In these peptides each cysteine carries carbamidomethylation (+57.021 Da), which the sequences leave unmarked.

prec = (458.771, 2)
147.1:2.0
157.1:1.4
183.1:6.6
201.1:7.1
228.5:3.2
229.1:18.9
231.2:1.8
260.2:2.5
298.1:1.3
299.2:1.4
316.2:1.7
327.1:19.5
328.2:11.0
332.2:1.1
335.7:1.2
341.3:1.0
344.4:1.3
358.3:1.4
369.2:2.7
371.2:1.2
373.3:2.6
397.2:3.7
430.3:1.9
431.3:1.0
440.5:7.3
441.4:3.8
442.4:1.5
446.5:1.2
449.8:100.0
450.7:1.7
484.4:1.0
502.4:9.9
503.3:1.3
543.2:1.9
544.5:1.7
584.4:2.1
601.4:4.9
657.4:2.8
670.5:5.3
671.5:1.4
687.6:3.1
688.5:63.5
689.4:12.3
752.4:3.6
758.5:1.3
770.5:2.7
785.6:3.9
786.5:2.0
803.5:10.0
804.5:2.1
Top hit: LDSVELIK (very high, 99%)
Modified residues: none
Chemical formula: C41H73N9O14
Monoisotopic mass: 915.5277 Da
Share of listed intensity explained: 75%
Bonds covered: 7 of 7
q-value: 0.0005
From protein: General stress protein Ctc (ctc, P14194)
Location: 42-49
Species: Bacillus subtilis
Observed mass: 915.527 Da
Peptide ends: one end was not made by the enzyme
Peak labels:
147.1:2.0 = y1
157.1:1.4 = unknown
183.1:6.6 = unknown
201.1:7.1 = a2
228.5:3.2 = unknown
229.1:18.9 = b2
231.2:1.8 = unknown
260.2:2.5 = y2
298.1:1.3 = unknown
299.2:1.4 = unknown
316.2:1.7 = unknown
327.1:19.5 = unknown
328.2:11.0 = unknown
332.2:1.1 = unknown
335.7:1.2 = unknown
341.3:1.0 = unknown
344.4:1.3 = unknown
358.3:1.4 = unknown
369.2:2.7 = unknown
371.2:1.2 = unknown
373.3:2.6 = y3
397.2:3.7 = b4-H2O
430.3:1.9 = unknown
431.3:1.0 = unknown
440.5:7.3 = unknown
441.4:3.8 = unknown
442.4:1.5 = unknown
446.5:1.2 = unknown
449.8:100.0 = precursor-H2O++
450.7:1.7 = unknown
484.4:1.0 = unknown
502.4:9.9 = y4
503.3:1.3 = y4 M+1
543.2:1.9 = unknown
544.5:1.7 = unknown
584.4:2.1 = y5-NH3
601.4:4.9 = y5
657.4:2.8 = b6
670.5:5.3 = y6-H2O
671.5:1.4 = unknown
687.6:3.1 = unknown
688.5:63.5 = y6
689.4:12.3 = y6 M+1
752.4:3.6 = b7-H2O
758.5:1.3 = unknown
770.5:2.7 = b7
785.6:3.9 = y7-H2O
786.5:2.0 = unknown
803.5:10.0 = y7
804.5:2.1 = y7 M+1

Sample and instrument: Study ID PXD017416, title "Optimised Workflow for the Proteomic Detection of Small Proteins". Sample origin: Bacillus subtilis subsp. subtilis str. 168. Conditions of this sample: strain: 168 trp+; material: cells (intracellular proteins); extract: Arg-C digest; method: LTQ Orbitrap Elite, CID. Fragmented by CID. Expect fragment mass errors of up to 0.5 m/z.